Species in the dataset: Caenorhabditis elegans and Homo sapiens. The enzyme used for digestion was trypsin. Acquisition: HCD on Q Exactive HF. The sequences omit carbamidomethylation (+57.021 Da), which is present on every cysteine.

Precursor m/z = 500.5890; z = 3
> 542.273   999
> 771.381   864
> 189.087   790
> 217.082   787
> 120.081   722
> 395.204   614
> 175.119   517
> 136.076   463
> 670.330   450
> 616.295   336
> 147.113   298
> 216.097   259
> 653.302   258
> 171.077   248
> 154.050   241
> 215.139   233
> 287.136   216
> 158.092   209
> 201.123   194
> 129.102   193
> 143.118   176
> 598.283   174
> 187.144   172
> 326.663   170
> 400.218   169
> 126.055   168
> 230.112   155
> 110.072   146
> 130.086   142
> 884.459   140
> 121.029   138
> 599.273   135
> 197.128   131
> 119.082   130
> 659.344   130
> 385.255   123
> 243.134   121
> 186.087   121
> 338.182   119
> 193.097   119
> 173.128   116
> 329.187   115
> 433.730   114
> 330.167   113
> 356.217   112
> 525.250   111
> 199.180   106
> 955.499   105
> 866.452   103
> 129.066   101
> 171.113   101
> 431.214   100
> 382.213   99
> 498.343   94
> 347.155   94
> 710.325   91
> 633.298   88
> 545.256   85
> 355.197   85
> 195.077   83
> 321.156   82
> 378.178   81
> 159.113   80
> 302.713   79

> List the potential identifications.
SELTNALTQFGYR - high, 99%

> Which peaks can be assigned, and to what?
120.081 F immonium; 136.076 Y immonium; 158.092 y_1-NH3; 175.119 y_1; 186.087 int. NA; 187.144 int. LT-CO; 189.087 a_2; 197.128 int. LT-H2O; 215.139 int. LT; 216.097 int. TN; 217.082 b_2; 230.112 int. TQ; 243.134 int. EL; 287.136 int. TNA; 321.156 y_2-NH3; 330.167 b_3; 338.182 y_2; 378.178 y_3-NH3; 395.204 y_3; 400.218 int. LTNA; 431.214 b_4; 433.730 y_7-H2O++; 525.250 y_4-NH3; 542.273 y_4; 545.256 b_5; 598.283 b_6-H2O; 599.273 b_6-NH3; 616.295 b_6; 653.302 y_5-NH3; 670.330 y_5; 771.381 y_6; 866.452 y_7-H2O; 884.459 y_7; 955.499 y_8

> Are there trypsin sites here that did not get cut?
No missed cleavages.